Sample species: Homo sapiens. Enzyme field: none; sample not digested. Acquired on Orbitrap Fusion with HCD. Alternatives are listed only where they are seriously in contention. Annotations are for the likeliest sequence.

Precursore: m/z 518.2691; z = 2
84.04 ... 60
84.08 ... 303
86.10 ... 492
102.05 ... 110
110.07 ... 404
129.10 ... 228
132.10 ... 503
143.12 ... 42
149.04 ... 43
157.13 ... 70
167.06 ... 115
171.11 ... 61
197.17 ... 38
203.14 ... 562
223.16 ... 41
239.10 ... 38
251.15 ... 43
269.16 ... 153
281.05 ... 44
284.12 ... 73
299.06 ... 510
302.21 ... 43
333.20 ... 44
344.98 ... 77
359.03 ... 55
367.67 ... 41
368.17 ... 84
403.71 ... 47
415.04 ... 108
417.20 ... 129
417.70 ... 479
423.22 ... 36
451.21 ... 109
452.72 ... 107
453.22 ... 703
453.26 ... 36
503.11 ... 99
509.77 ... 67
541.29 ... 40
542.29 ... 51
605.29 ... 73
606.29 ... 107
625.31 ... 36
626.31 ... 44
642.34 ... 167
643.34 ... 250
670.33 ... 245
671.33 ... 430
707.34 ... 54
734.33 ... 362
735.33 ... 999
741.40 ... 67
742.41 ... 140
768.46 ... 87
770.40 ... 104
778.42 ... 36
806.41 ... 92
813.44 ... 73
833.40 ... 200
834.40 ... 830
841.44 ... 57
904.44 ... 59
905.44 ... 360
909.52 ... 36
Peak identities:
m/z 132.10: y1
m/z 203.14: y2
m/z 302.21: y3
m/z 451.21: b3
m/z 605.29: b5
m/z 734.33: b6
m/z 367.67: b6(2+)
m/z 833.40: b7
m/z 417.20: b7(2+)
m/z 904.44: b8
m/z 452.72: b8(2+)
m/z 541.29: b5-CH4SO
m/z 670.33: b6-CH4SO
m/z 423.22: a3
m/z 284.12: int PGE
m/z 84.04: imm(E-H2O)
m/z 86.10: imm(L/I)
m/z 102.05: imm(E)
Assignment: RM[+15.9949]FPGEVAL (near certain, 99%)
PTMs: oxidation on M2
Calculated monoisotopic mass: 1034.5219 Da
Error: +1.7 ppm
Organism: Homo sapiens
Residues the ladder does not order: R1-F3, P4-G5